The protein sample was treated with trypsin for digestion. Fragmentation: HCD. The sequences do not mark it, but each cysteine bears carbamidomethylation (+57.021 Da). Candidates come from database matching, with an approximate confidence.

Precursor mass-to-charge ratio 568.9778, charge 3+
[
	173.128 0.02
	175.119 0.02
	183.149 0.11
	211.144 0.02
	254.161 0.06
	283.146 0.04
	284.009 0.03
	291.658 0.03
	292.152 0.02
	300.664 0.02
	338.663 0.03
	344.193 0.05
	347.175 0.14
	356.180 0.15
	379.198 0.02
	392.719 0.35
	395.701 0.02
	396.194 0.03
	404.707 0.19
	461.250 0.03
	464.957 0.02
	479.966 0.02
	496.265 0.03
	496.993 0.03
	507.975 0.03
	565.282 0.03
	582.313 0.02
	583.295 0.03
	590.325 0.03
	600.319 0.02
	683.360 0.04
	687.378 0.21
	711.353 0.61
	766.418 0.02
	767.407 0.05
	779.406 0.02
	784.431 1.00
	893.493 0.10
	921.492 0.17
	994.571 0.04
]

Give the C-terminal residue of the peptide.
The residue is arginine (R).

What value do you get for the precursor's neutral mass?
(m/z − 1.00728) × 3 = 1703.912 Da.

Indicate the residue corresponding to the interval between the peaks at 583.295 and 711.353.
The peaks are 128.058 apart, matching glutamine (Q) with residue mass 128.059.

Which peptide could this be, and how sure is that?
RPNQSQPLPPSSLQR
Certainty: high, 99%

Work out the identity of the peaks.
y1 = 175.119, int PL-CO = 183.149, int PL = 211.144, b2 = 254.161, b5-H2O^2 = 283.146, b5^2 = 292.152, y6^2 = 344.193, b6-H2O^2 = 347.175, b6^2 = 356.180, y7^2 = 392.719, b7-H2O^2 = 395.701, b7-NH3^2 = 396.194, b7^2 = 404.707, b8^2 = 461.250, b4 = 496.265, b5-H2O = 565.282, b5 = 583.295, y5 = 590.325, a6 = 683.360, y6 = 687.378, b6 = 711.353, y7-H2O = 766.418, y7-NH3 = 767.407, y7 = 784.431, a8 = 893.493, b8 = 921.492, y9 = 994.571

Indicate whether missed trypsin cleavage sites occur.
It has none.

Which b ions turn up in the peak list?
b2, b4, b5, b6, b7 and b8.

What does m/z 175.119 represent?
The ion y1 gives the peak at m/z 175.119; it corresponds to the last residue (R), charge 1+.